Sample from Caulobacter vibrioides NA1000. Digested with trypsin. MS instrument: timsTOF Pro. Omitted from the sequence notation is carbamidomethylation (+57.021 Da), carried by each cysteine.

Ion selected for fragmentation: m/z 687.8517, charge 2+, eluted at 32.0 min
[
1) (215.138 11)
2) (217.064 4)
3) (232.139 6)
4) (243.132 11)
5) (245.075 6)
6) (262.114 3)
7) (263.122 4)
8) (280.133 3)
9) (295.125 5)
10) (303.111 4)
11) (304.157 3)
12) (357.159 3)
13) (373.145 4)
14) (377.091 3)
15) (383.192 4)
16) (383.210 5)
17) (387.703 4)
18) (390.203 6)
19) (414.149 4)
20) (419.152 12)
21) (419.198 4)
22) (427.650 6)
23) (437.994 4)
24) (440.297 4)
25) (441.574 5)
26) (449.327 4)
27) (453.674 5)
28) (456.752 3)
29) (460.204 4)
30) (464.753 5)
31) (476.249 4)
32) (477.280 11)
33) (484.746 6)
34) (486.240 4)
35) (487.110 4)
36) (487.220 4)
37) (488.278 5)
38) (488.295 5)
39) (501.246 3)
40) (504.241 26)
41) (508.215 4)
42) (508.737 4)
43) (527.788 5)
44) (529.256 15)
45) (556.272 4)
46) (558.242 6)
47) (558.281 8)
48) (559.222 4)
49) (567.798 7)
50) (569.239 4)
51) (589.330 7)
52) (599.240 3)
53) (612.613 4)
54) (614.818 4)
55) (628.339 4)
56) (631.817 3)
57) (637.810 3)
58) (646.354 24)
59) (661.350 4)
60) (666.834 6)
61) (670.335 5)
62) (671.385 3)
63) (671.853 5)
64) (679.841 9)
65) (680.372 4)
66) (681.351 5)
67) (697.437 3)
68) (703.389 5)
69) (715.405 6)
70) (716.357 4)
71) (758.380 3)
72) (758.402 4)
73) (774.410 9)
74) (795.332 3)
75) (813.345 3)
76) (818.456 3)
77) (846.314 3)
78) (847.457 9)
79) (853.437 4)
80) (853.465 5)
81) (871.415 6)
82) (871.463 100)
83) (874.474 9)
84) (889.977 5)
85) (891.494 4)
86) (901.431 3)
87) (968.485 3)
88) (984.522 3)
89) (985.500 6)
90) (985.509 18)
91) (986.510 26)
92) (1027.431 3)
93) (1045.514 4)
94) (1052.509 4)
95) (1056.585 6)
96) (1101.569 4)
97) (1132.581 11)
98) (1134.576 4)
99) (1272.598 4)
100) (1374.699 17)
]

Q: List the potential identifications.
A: {"LEFNPQGTLAER": "secure, 99%"}

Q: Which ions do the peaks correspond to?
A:
| m/z | ion |
|---|---|
| 871.463 | y(8) |
| 504.241 | b(4) |
| 646.354 | y(6) |
| 985.509 | y(9) |
| 1374.699 | parent |
| 243.132 | b(2) |
| 1132.581 | y(10) |
| 215.138 | a(2) |
| 774.410 | y(7) |
| 558.281 | y(10)-NH3 2+ |
| 589.330 | y(5) |
| 390.203 | b(3) |
| 484.746 | y(9)-NH3 2+ |
| 853.465 | y(8)-H2O |
| 488.278 | y(4) |
| 476.249 | a(4) |
| 387.703 | y(7) 2+ |
| 628.339 | y(6)-H2O |
| 486.240 | b(4)-H2O |
| 487.220 | b(4)-NH3 |
| 968.485 | y(9)-NH3 |
| 304.157 | y(2) |